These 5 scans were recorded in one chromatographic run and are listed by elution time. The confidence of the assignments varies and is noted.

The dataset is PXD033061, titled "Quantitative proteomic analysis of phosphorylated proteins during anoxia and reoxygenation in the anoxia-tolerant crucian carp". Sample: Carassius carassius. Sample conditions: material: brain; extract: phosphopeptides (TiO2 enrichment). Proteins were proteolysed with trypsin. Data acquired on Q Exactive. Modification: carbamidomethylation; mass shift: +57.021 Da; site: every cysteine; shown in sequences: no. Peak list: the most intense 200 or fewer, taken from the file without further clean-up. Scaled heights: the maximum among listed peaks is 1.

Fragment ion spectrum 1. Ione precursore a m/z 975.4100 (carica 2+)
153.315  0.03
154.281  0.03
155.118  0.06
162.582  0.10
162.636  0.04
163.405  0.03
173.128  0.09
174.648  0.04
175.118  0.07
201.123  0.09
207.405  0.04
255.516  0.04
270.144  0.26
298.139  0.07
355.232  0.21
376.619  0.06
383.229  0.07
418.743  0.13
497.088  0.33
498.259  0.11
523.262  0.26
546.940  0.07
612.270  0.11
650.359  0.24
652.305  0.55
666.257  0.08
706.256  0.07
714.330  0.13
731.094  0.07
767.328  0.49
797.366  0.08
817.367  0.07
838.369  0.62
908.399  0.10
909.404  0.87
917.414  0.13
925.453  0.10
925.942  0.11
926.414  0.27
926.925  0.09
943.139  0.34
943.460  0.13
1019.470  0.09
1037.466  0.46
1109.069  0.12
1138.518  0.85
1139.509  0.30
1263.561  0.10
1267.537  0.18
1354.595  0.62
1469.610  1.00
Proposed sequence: SLS[Phospho]IDSETQAADEGYQR 90%; else S[Phospho]LSIDSETQAADEGYQR 5%
The site of the modification is ambiguous.
Intensity explained: 64%
Assigned peaks (first sequence): 173.128 a2+, 175.118 y1+, 201.123 b2+, 270.144 b3-H3PO4+, 383.229 b4-H3PO4+, 498.259 b5-H3PO4+, 523.262 y4+, 652.305 y5+, 714.330 b7-H3PO4+, 767.328 y6+, 838.369 y7+, 909.404 y8+, 926.414 p-H3PO4++, 1037.466 y9+, 1138.518 y10+, 1354.595 y12+, 1469.610 y13+

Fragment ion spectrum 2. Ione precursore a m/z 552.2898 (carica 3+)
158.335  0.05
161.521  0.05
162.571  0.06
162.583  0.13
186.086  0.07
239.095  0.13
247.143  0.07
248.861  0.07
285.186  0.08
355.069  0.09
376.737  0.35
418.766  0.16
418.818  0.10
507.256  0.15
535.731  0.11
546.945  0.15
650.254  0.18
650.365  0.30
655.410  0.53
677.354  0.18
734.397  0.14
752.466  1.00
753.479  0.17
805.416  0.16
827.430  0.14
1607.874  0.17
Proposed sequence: TQT[Phospho]PPLGQPPQLGLK 60%; else T[Phospho]QTPPLGQPPQLGLK 30%
The site of the modification is ambiguous.
Assigned peaks (first sequence): 186.086 int GQ, 376.737 y7++, 507.256 b5-H3PO4+, 655.410 y6+, 677.354 b7-H3PO4+, 752.466 y7+, 805.416 b8-H3PO4+

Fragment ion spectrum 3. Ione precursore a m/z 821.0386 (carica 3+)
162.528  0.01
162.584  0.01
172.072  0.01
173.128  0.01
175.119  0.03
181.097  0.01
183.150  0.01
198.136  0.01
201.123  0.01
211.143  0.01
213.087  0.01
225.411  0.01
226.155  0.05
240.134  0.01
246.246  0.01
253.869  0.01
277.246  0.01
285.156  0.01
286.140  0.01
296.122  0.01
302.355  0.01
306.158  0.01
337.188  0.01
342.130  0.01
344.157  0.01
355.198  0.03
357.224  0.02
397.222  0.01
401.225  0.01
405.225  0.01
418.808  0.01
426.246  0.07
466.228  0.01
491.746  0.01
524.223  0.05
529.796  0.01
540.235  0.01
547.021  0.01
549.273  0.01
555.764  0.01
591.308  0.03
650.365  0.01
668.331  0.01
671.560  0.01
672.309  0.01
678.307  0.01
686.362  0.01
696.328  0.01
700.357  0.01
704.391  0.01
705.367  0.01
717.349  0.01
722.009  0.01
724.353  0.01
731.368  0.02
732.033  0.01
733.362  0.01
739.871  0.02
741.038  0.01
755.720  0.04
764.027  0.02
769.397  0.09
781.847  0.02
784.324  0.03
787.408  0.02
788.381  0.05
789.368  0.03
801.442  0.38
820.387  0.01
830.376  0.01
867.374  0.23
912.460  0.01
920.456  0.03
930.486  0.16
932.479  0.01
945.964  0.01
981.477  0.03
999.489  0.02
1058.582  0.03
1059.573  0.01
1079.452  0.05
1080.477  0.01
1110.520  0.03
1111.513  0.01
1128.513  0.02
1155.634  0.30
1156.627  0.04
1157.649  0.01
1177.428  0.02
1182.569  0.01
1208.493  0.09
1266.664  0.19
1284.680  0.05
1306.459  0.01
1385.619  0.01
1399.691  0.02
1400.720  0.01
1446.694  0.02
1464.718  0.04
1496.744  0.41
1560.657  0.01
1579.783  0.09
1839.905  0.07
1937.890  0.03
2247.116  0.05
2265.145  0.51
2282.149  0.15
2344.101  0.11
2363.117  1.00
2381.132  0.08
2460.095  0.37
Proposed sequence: TVRS[Phospho]PYT[Phospho]PDEPKEPIWVMR 98%
Intensity explained: 48%
Assigned peaks: 173.128 a2+, 175.119 y1+, 183.150 int PI-CO, 201.123 b2+, 211.143 int PI, 213.087 int PD, 226.155 int PK, 306.158 y2+, 337.188 int EPK-H2O, 342.130 int PDE, 355.198 int EPK, 357.224 b3+, 397.222 int PIW, 401.225 y6++, 405.225 y3+, 426.246 b4-H3PO4+, 524.223 b4+, 529.796 y8++, 540.235 b9-H3PO4++, 591.308 y4+, 686.362 b6-H3PO4+, 700.357 y11++, 704.391 y5+, 739.871 y12-H2O++, 781.847 b13-H3PO4++, 788.381 p-H3PO4+++, 801.442 y6+, 830.376 b14-H3PO4++, 867.374 b7-H3PO4+, 920.456 y15-H3PO4++, 930.486 y7+, 1058.582 y8+, 1079.452 b9-H3PO4+, 1155.634 y9+, 1156.627 y9+ isotope, 1177.428 b9+, 1208.493 b10-H3PO4+, 1266.664 y10-H2O+, 1284.680 y10+, 1399.691 y11+, 1496.744 y12+, 1579.783 y13-H3PO4+, 1839.905 y15-H3PO4+, 1937.890 y15+

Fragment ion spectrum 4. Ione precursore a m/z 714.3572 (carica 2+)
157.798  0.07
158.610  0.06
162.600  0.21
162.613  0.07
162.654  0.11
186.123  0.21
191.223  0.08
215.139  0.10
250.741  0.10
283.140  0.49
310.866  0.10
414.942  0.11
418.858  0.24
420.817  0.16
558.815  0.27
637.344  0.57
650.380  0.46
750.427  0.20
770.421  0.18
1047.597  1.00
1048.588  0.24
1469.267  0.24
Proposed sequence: NVS[Phospho]PSLIWLYR 90%
Intensity explained: 52%
Assigned peaks: 186.123 a2+, 283.140 b3-H3PO4+, 558.815 y9-H3PO4++, 637.344 y4+, 750.427 y5+, 1047.597 y8+

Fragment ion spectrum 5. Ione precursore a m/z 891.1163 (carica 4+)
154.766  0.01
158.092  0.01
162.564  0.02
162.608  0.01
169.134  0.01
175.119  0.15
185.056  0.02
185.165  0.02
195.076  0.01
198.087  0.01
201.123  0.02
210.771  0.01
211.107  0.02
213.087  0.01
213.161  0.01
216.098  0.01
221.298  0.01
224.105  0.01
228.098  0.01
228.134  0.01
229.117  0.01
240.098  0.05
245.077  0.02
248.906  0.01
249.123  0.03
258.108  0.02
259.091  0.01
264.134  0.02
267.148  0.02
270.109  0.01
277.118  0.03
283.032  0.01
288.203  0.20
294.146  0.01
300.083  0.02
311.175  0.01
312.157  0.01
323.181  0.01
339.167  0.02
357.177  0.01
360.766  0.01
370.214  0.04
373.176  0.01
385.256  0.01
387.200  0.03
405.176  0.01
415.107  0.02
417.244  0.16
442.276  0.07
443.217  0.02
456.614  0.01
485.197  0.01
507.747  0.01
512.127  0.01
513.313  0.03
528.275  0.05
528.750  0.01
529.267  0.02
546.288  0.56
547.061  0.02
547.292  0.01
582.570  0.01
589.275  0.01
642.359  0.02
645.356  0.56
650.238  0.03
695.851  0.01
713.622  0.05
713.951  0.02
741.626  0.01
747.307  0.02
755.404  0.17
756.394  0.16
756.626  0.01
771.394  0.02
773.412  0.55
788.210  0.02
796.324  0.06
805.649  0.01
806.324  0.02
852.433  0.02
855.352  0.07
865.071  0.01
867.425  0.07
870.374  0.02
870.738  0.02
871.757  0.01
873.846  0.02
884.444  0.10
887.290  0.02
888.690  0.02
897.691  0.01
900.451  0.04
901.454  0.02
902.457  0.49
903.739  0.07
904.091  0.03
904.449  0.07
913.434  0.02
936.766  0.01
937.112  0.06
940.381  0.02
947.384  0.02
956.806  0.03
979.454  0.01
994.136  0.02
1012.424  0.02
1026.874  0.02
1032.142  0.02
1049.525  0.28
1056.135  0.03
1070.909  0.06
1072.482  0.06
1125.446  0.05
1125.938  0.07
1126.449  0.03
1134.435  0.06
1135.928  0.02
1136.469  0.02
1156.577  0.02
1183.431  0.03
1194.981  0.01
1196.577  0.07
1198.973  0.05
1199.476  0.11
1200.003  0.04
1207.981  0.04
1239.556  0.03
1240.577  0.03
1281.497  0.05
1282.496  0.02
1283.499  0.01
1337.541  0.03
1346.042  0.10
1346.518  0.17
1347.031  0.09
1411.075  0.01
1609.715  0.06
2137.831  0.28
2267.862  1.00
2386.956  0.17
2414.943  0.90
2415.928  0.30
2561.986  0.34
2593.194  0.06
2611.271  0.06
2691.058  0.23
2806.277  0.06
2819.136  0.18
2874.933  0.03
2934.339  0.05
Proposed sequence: DS[Phospho]DDDEEVVHVDRDHFMDEFFEQVEEIR 99%
Intensity explained: 65%
Assigned peaks: 158.092 y1-NH3+, 175.119 y1+, 185.056 b2-H3PO4+, 201.123 int EV-CO, 211.107 int EV-H2O, 228.134 int QV, 229.117 int EV, 240.098 int EQ-H2O, 245.077 int DE, 249.123 int EF-CO, 258.108 int EQ, 259.091 int EE, 277.118 int EF, 283.032 b2+, 288.203 y2+, 300.083 b3-H3PO4+, 323.181 y5++, 339.167 int EQV-H2O, 357.177 int EQV, 405.176 int FEQ, 415.107 b4-H3PO4+, 417.244 y3+, 443.217 y7-NH3++, 528.275 y4-H2O+, 546.288 y4+, 547.292 y4+ isotope, 645.356 y5+, 747.307 b13-H3PO4++, 755.404 y6-H2O+, 756.394 y6-NH3+, 773.412 y6+, 884.444 y7-H2O+, 887.290 b8-H3PO4+, 902.457 y7+, 1049.525 y8+, 1134.435 b19-H3PO4++, 1183.431 b19++, 1207.981 b20-H3PO4++, 1239.556 y19++, 1346.042 b22-H3PO4++, 2267.862 b19-H3PO4+, 2414.943 b20-H3PO4+, 2415.928 b20-H3PO4+ isotope, 2691.058 b22-H3PO4+, 2819.136 b23-H3PO4+, 2934.339 y23+